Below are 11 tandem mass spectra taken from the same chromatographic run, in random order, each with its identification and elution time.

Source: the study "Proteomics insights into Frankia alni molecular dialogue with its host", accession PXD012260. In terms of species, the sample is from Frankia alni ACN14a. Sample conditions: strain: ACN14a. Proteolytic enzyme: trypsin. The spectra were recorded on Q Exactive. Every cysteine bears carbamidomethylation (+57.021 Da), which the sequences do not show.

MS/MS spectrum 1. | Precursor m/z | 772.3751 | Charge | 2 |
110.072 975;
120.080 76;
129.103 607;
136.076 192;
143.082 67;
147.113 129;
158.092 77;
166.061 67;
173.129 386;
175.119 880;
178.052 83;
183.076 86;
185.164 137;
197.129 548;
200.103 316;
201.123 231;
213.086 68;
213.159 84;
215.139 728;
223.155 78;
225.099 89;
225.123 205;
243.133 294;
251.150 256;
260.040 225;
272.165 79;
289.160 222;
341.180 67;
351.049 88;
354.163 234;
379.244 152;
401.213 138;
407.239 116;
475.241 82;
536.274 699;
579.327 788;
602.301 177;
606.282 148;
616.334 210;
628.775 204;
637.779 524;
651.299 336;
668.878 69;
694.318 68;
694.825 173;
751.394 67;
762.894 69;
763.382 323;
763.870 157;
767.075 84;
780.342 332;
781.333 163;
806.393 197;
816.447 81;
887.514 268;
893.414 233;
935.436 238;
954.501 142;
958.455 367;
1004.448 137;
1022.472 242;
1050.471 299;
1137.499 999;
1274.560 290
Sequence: GVLHSDESLMWGGR, very likely, 90%
Fragment annotation: 110.072 [immonium H], 129.103 [a2], 158.092 [y1-NH3], 175.119 [y1], 289.160 [y3], 379.244 [a4], 407.239 [b4], 475.241 [y4], 606.282 [y5], 628.775 [y11-H2O^2+], 637.779 [y11^2+], 694.318 [y12^2+], 806.393 [y7], 935.436 [y8], 1050.471 [y9], 1137.499 [y10], 1274.560 [y11]
Elution time: 41.1 minutes

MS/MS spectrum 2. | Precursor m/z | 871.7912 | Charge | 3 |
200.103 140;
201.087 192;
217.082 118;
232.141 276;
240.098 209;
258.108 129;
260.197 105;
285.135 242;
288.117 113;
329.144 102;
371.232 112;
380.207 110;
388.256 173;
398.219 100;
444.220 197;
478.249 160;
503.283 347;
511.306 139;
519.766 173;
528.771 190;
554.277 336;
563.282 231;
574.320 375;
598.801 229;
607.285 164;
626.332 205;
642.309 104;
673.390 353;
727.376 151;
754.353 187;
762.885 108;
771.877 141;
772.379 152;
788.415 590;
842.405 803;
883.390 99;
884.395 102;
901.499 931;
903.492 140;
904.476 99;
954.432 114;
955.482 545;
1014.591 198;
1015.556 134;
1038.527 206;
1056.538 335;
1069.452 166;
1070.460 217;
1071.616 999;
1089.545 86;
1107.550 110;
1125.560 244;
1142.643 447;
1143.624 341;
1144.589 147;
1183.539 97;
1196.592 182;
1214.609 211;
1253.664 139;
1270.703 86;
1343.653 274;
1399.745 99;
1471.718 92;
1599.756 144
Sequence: HFLLDTDLTSAEQAGILDVADQLK, very likely, 90%
Fragment annotation: 201.087 [internal-AE], 217.082 [internal-DT], 240.098 [internal-EQ-H2O], 258.108 [internal-EQ], 260.197 [y2], 285.135 [b2], 288.117 [internal-SAE], 329.144 [internal-AEQ], 371.232 [y3-NH3], 380.207 [b3-H2O], 388.256 [y3], 398.219 [b3], 478.249 [b8^2+], 503.283 [y4], 511.306 [b4], 519.766 [b9-H2O^2+], 528.771 [b9^2+], 563.282 [b10-H2O^2+], 574.320 [y5], 598.801 [b11-H2O^2+], 626.332 [b5], 673.390 [y6], 727.376 [b6], 771.877 [b14^2+], 772.379 [b14^2+ isotope], 788.415 [y7], 842.405 [b7], 901.499 [y8], 955.482 [b8], 1014.591 [y9], 1038.527 [b9-H2O], 1056.538 [b9], 1071.616 [y10], 1125.560 [b10-H2O], 1142.643 [y11], 1196.592 [b11-H2O], 1214.609 [b11], 1253.664 [y12-NH3], 1270.703 [y12], 1343.653 [b12], 1399.745 [y13], 1471.718 [b13], 1599.756 [b15]
Probably co-isolated: AQGLVAGPMAGFDAAAIDAEFYPDGR [z=3] - 200.103 [b2], 232.141 [y2], 444.220 [y4], 607.285 [y5], 754.353 [y6], 883.390 [y7], 954.432 [y8]
Elution time: 58.9 minutes

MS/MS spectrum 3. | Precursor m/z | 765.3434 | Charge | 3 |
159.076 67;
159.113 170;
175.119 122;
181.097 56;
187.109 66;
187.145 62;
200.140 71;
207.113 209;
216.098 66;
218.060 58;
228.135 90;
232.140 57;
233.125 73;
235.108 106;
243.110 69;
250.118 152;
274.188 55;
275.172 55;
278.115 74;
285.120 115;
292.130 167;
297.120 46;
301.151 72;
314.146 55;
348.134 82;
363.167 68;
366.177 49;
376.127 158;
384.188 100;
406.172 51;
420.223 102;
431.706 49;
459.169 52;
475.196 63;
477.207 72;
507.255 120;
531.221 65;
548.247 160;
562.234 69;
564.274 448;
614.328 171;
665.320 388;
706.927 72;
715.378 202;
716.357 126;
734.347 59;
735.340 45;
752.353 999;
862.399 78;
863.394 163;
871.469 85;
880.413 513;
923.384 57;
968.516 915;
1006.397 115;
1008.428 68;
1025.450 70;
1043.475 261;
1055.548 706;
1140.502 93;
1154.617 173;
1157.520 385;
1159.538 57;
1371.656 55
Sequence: AYQNACSGATINYQSTGSSTGR, near certain, 99%
Fragment annotation: 159.076 [internal-TG], 175.119 [y1], 200.140 [internal-IN-CO], 207.113 [a2], 216.098 [internal-QS], 228.135 [internal-IN], 232.140 [y2], 235.108 [b2], 243.110 [internal-QN], 250.118 [internal-NY-CO], 278.115 [internal-NY], 292.130 [internal-YQ], 314.146 [internal-QNA], 363.167 [b3], 376.127 [internal-ACSG], 406.172 [internal-YQN], 420.223 [y4], 431.706 [y9-H2O^2+], 477.207 [b4], 507.255 [y5], 531.221 [b5-NH3], 548.247 [b5], 564.274 [y6], 665.320 [y7], 734.347 [y8-H2O], 752.353 [y8], 862.399 [y9-H2O], 863.394 [y9-NH3], 880.413 [y9], 1006.397 [b10-H2O], 1043.475 [y10], 1140.502 [y11-NH3], 1157.520 [y11], 1371.656 [y13]
Elution time: 27.7 minutes

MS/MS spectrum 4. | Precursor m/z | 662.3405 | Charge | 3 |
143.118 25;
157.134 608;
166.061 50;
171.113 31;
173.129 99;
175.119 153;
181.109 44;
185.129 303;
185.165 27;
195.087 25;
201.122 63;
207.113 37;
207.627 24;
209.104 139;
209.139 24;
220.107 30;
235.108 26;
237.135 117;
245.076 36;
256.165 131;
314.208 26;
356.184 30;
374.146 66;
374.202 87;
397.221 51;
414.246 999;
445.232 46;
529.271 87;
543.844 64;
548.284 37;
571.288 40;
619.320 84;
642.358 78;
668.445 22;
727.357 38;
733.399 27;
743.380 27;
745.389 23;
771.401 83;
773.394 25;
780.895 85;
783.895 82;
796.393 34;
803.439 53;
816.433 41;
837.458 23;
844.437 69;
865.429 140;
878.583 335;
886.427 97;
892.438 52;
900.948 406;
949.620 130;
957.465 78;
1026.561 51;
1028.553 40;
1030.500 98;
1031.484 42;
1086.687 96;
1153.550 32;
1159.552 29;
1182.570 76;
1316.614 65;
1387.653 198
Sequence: AIAYLRDPQADELDPAAR, near certain, 99%
Fragment annotation: 157.134 [a2], 175.119 [y1], 185.129 [b2], 207.113 [internal-AY-CO], 207.627 [y4^2+], 235.108 [internal-AY], 245.076 [internal-DE], 256.165 [b3], 397.221 [y4-NH3], 414.246 [y4], 529.271 [y5], 548.284 [internal-YLRD], 642.358 [y6], 727.357 [y13^2+], 771.401 [y7], 783.895 [y14^2+], 803.439 [b7], 865.429 [y15^2+], 886.427 [y8], 892.438 [y16-NH3^2+], 900.948 [y16^2+], 957.465 [y9], 1028.553 [b9], 1182.570 [y11]
Elution time: 42.0 minutes

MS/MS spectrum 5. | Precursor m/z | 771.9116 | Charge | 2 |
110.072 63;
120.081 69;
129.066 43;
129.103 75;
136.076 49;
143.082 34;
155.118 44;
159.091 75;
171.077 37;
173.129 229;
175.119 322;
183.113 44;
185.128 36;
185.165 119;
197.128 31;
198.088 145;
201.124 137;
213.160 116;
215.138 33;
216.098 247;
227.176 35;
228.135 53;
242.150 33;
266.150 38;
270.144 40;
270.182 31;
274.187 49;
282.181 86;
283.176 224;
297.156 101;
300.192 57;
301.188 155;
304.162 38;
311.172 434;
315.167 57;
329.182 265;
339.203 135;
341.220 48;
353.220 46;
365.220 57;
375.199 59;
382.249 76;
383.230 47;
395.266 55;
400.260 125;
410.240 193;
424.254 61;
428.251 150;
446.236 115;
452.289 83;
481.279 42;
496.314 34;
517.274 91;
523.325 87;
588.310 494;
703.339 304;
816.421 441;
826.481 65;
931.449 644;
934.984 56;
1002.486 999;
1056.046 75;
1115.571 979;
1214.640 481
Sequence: GASIVLADIDAAAAER, near certain, 99%
Fragment annotation: 129.066 [b2], 143.082 [internal-AA], 173.129 [internal-SI-CO], 175.119 [y1], 183.113 [internal-SI-H2O], 185.128 [internal-LA], 185.165 [internal-IV-CO], 198.088 [b3-H2O], 201.124 [internal-SI], 213.160 [internal-IV], 216.098 [b3], 282.181 [internal-SIV-H2O], 300.192 [internal-SIV], 301.188 [a4], 304.162 [y2], 311.172 [b4-H2O], 329.182 [b4], 375.199 [y3], 410.240 [b5-H2O], 428.251 [b5], 446.236 [y4], 517.274 [y5], 523.325 [b6-H2O], 588.310 [y6], 703.339 [y7], 816.421 [y8], 931.449 [y9], 1002.486 [y10], 1115.571 [y11], 1214.640 [y12]
Elution time: 53.5 minutes

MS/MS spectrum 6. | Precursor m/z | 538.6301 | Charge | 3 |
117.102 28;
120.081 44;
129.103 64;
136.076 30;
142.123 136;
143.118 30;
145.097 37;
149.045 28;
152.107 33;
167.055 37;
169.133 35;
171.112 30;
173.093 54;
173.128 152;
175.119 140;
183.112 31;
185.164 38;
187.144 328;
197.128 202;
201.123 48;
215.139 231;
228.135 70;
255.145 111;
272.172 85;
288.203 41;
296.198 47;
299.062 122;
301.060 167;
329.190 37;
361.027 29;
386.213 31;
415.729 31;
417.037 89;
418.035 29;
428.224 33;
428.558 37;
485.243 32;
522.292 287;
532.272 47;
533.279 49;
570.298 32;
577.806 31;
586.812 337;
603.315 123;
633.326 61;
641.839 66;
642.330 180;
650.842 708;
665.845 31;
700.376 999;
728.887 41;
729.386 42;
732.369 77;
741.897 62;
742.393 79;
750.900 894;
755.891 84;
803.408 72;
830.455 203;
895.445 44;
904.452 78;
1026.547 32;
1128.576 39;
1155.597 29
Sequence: ITVQEGRPSIFNPR, near certain, 99%
Fragment annotation: 120.081 [immonium F], 173.128 [internal-TV-CO], 175.119 [y1], 183.112 [internal-TV-H2O], 187.144 [a2], 197.128 [b2-H2O], 201.123 [internal-TV], 215.139 [b2], 228.135 [internal-VQ], 255.145 [y2-NH3], 272.172 [y2], 296.198 [b3-H2O], 386.213 [y3], 415.729 [y7^2+], 522.292 [y9^2+], 533.279 [y4], 577.806 [y10-H2O^2+], 586.812 [y10^2+], 641.839 [y11-H2O^2+], 642.330 [y11-NH3^2+], 650.842 [y11^2+], 700.376 [y12^2+], 741.897 [y13-H2O^2+], 742.393 [y13-NH3^2+], 750.900 [y13^2+], 830.455 [y7], 1026.547 [y9-NH3], 1155.597 [y10-NH3]
Elution time: 35.6 minutes

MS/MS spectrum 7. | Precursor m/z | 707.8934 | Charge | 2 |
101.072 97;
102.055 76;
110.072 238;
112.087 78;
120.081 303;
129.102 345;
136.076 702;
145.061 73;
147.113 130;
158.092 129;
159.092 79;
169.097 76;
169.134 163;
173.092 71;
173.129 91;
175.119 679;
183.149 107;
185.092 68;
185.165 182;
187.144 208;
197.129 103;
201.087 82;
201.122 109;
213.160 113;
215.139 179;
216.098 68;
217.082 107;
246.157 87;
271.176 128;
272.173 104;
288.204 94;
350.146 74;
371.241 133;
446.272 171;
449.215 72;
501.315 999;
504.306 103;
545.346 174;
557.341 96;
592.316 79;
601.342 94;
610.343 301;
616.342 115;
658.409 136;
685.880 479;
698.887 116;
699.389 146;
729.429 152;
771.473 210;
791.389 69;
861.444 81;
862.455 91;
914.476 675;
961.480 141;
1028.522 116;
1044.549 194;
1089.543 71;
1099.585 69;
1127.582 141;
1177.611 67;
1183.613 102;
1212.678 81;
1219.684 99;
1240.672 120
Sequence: TLREWLDGGVLR, near certain, 99%
Fragment annotation: 102.055 [immonium E], 112.087 [immonium R-NH3], 158.092 [y1-NH3], 159.092 [immonium W], 175.119 [y1], 185.165 [internal-VL-CO], 187.144 [a2], 197.129 [b2-H2O], 213.160 [internal-VL], 215.139 [b2], 271.176 [y2-NH3], 288.204 [y2], 371.241 [b3], 501.315 [y5], 592.316 [y10-NH3^2+], 616.342 [y6], 698.887 [precursor-H2O^2+], 699.389 [precursor-NH3^2+], 729.429 [y7], 914.476 [b7], 1028.522 [b9], 1044.549 [y9], 1099.585 [a10], 1127.582 [b10], 1212.678 [a11], 1240.672 [b11]
Elution time: 50.3 minutes

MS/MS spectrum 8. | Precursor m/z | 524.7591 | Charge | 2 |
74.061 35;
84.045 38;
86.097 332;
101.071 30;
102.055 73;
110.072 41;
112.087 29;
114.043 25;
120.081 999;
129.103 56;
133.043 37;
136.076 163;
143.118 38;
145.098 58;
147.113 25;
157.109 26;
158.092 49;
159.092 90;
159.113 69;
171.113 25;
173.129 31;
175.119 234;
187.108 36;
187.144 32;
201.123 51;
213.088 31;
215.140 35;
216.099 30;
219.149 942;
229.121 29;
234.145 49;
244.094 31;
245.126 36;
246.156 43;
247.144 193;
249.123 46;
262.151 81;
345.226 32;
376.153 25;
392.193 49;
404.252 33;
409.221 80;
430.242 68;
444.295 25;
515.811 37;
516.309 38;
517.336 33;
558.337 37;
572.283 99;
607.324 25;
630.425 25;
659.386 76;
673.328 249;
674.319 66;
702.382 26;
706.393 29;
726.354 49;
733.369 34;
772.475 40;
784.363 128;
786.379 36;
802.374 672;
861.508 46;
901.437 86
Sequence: FVETYFSR, near certain, 99%
Fragment annotation: 74.061 [immonium T], 84.045 [immonium E-H2O], 102.055 [immonium E], 112.087 [immonium R-NH3], 120.081 [immonium F], 136.076 [immonium Y], 157.109 [y1-H2O], 158.092 [y1-NH3], 175.119 [y1], 219.149 [a2], 245.126 [y2-NH3], 247.144 [b2], 262.151 [y2], 392.193 [y3-NH3], 409.221 [y3], 572.283 [y4], 673.328 [y5], 784.363 [y6-H2O], 802.374 [y6], 901.437 [y7]
Elution time: 41.0 minutes

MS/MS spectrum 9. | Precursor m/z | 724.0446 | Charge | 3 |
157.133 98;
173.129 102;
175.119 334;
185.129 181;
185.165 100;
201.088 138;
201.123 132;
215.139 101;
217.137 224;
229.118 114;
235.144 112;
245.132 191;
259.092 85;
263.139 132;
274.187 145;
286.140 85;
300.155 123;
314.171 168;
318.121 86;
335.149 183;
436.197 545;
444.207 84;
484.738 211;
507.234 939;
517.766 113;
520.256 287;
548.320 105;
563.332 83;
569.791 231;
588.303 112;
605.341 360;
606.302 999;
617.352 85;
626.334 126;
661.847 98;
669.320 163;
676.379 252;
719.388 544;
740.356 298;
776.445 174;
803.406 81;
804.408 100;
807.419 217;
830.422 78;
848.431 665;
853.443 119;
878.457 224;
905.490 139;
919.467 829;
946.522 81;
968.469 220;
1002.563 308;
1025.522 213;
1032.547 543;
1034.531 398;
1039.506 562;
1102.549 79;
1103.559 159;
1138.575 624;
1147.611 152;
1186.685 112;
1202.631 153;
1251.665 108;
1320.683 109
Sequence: KEDAGPAALDAVLAELVATCR, near certain, 99%
Fragment annotation: 157.133 [internal-AL-CO], 175.119 [y1], 185.129 [internal-AL], 201.088 [internal-AE], 201.123 [internal-LD-CO], 229.118 [internal-LD], 286.140 [internal-DAV], 300.155 [internal-ALD], 314.171 [internal-LAE], 318.121 [y2-NH3], 335.149 [y2], 436.197 [y3], 444.207 [b4], 484.738 [b10^2+], 507.234 [y4], 520.256 [b11^2+], 569.791 [b12^2+], 606.302 [y5], 626.334 [b13^2+], 661.847 [b14^2+], 669.320 [b7], 719.388 [y6], 740.356 [b8], 830.422 [y7-H2O], 848.431 [y7], 853.443 [b9], 919.467 [y8], 968.469 [b10], 1032.547 [y9], 1039.506 [b11], 1138.575 [b12], 1251.665 [b13]
Elution time: 59.6 minutes

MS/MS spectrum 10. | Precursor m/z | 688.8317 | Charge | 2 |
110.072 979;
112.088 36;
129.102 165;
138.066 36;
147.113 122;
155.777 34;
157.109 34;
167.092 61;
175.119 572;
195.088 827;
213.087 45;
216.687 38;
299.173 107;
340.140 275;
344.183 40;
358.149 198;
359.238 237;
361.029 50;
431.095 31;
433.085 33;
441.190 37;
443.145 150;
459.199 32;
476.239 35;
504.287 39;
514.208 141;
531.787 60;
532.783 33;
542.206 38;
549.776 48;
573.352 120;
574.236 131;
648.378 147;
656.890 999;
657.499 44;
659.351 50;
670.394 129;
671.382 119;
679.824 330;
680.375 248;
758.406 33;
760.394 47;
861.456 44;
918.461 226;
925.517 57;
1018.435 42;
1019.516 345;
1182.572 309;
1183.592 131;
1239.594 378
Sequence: HGYTGTTNADIAR, near certain, 99%
Fragment annotation: 110.072 [immonium H], 112.088 [immonium R-NH3], 157.109 [y1-H2O], 167.092 [a2], 175.119 [y1], 195.088 [b2], 340.140 [b3-H2O], 358.149 [b3], 359.238 [y3], 441.190 [b4-H2O], 459.199 [b4], 659.351 [y6], 679.824 [precursor-H2O^2+], 760.394 [y7], 861.456 [y8], 918.461 [y9], 1018.435 [b10], 1019.516 [y10], 1182.572 [y11], 1239.594 [y12]
Elution time: 16.8 minutes

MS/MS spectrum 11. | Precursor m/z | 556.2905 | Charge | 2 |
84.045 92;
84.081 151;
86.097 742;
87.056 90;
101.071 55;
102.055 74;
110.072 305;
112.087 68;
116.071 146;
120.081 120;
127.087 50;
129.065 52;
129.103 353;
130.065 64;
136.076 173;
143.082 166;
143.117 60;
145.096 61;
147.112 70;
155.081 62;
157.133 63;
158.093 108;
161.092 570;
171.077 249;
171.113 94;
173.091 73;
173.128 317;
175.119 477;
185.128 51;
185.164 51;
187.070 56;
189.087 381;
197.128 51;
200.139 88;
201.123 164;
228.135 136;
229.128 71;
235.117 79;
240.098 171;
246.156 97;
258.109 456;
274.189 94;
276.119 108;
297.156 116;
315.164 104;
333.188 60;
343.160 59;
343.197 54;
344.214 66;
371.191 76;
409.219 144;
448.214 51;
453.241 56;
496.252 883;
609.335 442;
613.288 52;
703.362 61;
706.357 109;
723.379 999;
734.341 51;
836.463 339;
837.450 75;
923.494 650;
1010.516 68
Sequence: TSSLNISYAR, near certain, 99%
Fragment annotation: 86.097 [immonium L/I], 87.056 [immonium N], 112.087 [immonium R-NH3], 136.076 [immonium Y], 158.093 [y1-NH3], 161.092 [a2], 171.077 [b2-H2O], 173.128 [internal-SL-CO], 175.119 [y1], 189.087 [b2], 200.139 [internal-LN-CO], 201.123 [internal-SL], 228.135 [internal-LN], 229.128 [y2-NH3], 246.156 [y2], 258.109 [b3-H2O], 276.119 [b3], 297.156 [internal-SLN-H2O], 315.164 [internal-SLN], 371.191 [b4-H2O], 409.219 [y3], 453.241 [y8-H2O^2+], 496.252 [y4], 609.335 [y5], 703.362 [b7], 706.357 [y6-NH3], 723.379 [y6], 836.463 [y7], 923.494 [y8]
Elution time: 32.1 minutes